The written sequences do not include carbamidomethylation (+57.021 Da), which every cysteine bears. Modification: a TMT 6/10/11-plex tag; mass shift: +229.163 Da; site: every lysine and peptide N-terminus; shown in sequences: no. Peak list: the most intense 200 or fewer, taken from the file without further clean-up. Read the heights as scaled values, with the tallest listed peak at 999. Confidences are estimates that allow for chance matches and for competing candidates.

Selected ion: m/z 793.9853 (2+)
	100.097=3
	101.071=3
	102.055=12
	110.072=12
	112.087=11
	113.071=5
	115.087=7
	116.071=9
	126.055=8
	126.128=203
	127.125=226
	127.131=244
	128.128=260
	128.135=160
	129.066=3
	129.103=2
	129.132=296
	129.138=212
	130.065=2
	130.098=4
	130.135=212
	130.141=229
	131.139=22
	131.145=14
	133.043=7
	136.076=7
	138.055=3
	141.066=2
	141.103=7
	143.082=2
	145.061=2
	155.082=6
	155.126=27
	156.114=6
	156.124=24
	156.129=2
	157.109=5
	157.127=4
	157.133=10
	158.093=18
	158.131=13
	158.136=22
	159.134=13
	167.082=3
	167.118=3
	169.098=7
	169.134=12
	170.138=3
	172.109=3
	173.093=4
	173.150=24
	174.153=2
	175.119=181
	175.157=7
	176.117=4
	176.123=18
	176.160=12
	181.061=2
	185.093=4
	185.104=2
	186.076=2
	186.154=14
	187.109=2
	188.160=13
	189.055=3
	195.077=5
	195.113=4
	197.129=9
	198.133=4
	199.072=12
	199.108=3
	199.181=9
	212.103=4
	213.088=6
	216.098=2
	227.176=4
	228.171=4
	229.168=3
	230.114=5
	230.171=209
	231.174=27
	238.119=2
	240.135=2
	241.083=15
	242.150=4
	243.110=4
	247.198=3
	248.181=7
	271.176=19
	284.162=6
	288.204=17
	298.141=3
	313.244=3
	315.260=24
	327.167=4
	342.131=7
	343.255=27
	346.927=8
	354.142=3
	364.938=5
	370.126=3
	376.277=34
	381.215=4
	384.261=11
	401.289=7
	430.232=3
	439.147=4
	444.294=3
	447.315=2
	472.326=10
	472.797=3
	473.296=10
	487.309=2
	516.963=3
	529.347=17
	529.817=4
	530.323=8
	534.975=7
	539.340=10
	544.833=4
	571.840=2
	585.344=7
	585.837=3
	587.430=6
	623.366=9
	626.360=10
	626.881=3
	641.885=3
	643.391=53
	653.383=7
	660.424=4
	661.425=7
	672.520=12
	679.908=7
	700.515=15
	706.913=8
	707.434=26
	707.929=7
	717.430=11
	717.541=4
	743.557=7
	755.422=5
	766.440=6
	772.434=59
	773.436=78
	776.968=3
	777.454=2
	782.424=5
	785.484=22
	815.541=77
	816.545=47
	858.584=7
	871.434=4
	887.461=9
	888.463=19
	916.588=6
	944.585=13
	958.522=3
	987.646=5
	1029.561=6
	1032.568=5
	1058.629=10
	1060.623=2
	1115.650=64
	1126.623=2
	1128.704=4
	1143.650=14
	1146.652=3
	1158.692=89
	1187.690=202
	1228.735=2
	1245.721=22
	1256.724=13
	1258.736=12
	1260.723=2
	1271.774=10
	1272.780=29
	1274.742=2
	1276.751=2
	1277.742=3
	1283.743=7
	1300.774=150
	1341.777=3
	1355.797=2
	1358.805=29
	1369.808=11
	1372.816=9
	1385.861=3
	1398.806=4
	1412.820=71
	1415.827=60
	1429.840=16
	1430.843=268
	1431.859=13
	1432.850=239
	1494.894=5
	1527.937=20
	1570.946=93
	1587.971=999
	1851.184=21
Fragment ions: 175.119 = y1 | 288.204 = y2 | 401.289 = y3 | 472.326 = y4 | 529.347 = y5 | 643.391 = y6 | 772.434 = y7 | 887.461 = y8 | 343.255 = b1 | 700.515 = b2 | 815.541 = b3 | 944.585 = b4 | 1058.629 = b5 | 529.817 = b5(2+) | 1115.650 = b6 | 157.109 = y1-H2O | 158.093 = y1-NH3 | 271.176 = y2-NH3 | 384.261 = y3-NH3 | 626.360 = y6-NH3 | 315.260 = a1 | 672.520 = a2 | 916.588 = a4 | 102.055 = E immonium | 112.087 = R-NH3 immonium | 230.171 = cleaved tag | 126.128 = tag reporter | 127.125 = tag reporter | 127.131 = tag reporter | 128.128 = tag reporter | 128.135 = tag reporter | 129.132 = tag reporter | 129.138 = tag reporter | 130.135 = tag reporter | 130.141 = tag reporter | 131.139 = tag reporter | 131.145 = tag reporter | 176.123 = y1 M+1 | 231.174 = cleaved tag M+1 | 816.545 = b3 M+1
Call: LKDENGALIR
P(correct): 99%
Other contenders: n/a
Formula: C64[13C]8H125N17[15N]2O20; Error: +0.2 ppm; Bonds covered: 9 of 9; Order not fixed by the main ion series: none

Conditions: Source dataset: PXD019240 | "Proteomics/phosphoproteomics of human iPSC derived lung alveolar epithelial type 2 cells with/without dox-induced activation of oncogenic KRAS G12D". Sample: Homo sapiens. Recorded for this sample: strain: iPSC line with NKX2-1 GFP and SFTPC tdTomato reporters; material: iPSC-derived alveolar epithelial type 2 cells; genotype: doxycycline-inducible KRAS G12D in AAVS1; extract: whole proteome; tmt mix: doxycycline vs vehicle. The peptides come from proteins digested with trypsin. The mass spectrometer was Q Exactive HF-X. Peaks come from MaxQuant's processed lists, in which most multiply charged fragments are given as 1+.